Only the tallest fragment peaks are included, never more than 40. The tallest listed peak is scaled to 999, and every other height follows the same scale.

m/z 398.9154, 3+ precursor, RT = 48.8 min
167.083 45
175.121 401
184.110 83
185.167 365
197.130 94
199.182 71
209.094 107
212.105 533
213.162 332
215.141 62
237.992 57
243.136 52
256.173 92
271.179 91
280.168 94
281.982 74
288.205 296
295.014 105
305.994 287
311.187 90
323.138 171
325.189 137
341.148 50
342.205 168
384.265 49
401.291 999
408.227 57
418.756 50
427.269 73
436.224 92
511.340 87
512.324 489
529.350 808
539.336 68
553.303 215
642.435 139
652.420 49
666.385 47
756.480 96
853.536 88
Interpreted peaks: y3 401.291, y4 529.350, internal-PN 212.105, y4-NH3 512.324, y1 175.121, a2 185.167, b2 213.162, y2 288.205, b5 553.303, internal-EPN-H2O 323.138, b3 342.205, y5 642.435, internal-PNI 325.189, y6 756.480, y2-NH3 271.179, y7 853.536, y4-H2O 511.340, internal-PN-CO 184.110, y7(2+) 427.269, internal-LE-CO 215.141, internal-LE 243.136, y7-NH3(2+) 418.756, internal-EPN 341.148, y3-NH3 384.265, b6 666.385
Call: VLEPNIQLIR (almost certain, 99%)
PTMs: none | Theoretical neutral mass: 1193.7132 Da | Precursor mass error: +9.3 ppm | Share of listed intensity explained: 81% | Protein match: Zinc finger and BTB domain-containing protein 39 (ZBTB39, O15060) | Protein's organism: Homo sapiens | Order not fixed by the main ion series: V1-L2

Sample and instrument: Taxon: Homo sapiens. Enzyme used for proteolysis: trypsin. Ions fragmented via HCD.